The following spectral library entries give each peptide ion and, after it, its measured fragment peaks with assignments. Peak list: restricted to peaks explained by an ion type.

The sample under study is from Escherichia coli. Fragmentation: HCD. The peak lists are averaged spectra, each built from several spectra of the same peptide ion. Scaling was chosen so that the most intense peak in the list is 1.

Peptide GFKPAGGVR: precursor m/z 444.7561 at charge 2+
> 684.415/0.059 = y7
> 556.320/1.000 = y6
> 539.295/0.041 = y6-NH3
> 459.267/0.057 = y5
> 388.230/0.029 = y4
> 382.209/0.018 = internal PAGGV
> 371.203/0.012 = y4-NH3
> 354.214/0.014 = internal KPAG
> 342.711/0.078 = y7++
> 334.198/0.021 = y7-NH3++
> 315.181/0.021 = b3-H2O
> 283.140/0.018 = internal PAGG
> 278.663/0.049 = y6++
> 276.170/0.028 = internal FK
> 205.097/0.010 = b2
> 177.102/0.078 = a2
> 175.119/0.051 = y1
Reliability: near certain, 99%